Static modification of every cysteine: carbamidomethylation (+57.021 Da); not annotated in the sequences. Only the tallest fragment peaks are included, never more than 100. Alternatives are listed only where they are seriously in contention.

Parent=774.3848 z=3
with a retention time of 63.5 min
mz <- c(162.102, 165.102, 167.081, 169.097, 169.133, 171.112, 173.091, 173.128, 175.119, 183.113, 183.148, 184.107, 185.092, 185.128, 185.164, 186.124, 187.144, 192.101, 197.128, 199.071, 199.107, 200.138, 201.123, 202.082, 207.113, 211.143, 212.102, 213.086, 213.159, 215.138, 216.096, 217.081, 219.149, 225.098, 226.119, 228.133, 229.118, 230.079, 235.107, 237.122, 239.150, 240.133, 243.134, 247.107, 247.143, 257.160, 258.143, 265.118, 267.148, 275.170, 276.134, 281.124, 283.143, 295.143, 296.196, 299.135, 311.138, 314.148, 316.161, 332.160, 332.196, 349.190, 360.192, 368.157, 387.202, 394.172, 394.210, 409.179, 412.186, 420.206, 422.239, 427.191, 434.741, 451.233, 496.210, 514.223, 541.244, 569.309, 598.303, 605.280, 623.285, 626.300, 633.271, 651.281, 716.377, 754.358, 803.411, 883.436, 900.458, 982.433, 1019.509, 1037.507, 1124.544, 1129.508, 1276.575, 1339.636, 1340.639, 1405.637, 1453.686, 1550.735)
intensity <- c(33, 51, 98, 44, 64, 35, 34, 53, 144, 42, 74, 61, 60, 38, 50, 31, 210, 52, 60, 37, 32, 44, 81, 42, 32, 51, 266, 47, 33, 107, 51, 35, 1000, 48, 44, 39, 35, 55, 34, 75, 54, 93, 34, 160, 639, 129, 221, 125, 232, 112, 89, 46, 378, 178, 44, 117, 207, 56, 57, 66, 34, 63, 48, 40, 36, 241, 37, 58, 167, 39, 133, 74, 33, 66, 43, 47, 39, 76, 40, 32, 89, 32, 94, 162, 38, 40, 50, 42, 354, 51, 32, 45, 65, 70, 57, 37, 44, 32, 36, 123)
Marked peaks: 275.170 (y2); 422.239 (y3); 569.309 (y4); 716.377 (y5); 803.411 (y6); 900.458 (y7); 1037.507 (y8); 1124.544 (y9); 1339.636 (y11); 1453.686 (y12); 1550.735 (y13); 247.143 (b2); 394.210 (b3); 257.160 (y2-H2O); 258.143 (y2-NH3); 883.436 (y7-NH3); 1019.509 (y8-H2O); 219.149 (a2); 281.124 (internal PNS-H2O); 299.135 (internal PNS); 314.148 (internal PSF-H2O); 332.160 (internal PSF); 394.172 (internal FYT-H2O); 409.179 (internal SHPS); 412.186 (internal FYT); 427.191 (internal PNSQ); 514.223 (internal PNSQS); 626.300 (internal PSFFF); 651.281 (internal PNSQSH); 754.358 (internal PSFFFQ); 1340.639 (y11 isotope)
Candidates:
* VFFYTLPNSQSHPSFFFQK [99%]
Mass error: +0.4 ppm
Intensity explained: 46%
Cleavages seen: 13 of 18
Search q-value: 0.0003
Order taken from the database: V1-F2, Y4-L6, S9-Q10, Q18-K19

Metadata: The enzyme used for digestion was trypsin. The method of fragmentation was HCD.